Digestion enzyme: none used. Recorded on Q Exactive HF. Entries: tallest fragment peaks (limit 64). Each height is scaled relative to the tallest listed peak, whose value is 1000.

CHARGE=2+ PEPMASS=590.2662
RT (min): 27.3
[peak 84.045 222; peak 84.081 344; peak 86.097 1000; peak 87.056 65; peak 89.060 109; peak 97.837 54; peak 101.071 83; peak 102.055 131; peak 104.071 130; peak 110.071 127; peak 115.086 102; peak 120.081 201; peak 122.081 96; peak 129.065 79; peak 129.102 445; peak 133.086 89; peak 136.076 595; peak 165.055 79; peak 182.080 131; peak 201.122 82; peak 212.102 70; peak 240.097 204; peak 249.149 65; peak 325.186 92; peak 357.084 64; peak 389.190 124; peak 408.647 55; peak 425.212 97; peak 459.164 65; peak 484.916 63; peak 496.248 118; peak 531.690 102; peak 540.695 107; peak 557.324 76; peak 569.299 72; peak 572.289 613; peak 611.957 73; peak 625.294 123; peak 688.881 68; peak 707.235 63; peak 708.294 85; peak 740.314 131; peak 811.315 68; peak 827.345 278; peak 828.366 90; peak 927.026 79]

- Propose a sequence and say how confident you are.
  [Gln->pyro-Glu]-QQISDEASRY (99%)

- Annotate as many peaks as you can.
  - 84.045: a1
- 86.097: imm. L/I
- 101.071: imm. Q
- 102.055: imm. E
- 136.076: imm. Y
- 182.080: y1
- 201.122: int IS
- 212.102: a2
- 240.097: b2
- 325.186: a3
- 425.212: y3
- 496.248: y4
- 625.294: y5
- 740.314: y6
- 827.345: y7

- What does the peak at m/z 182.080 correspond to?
  Identity of m/z 182.080: y1 - the last residue (Y), charge 1+.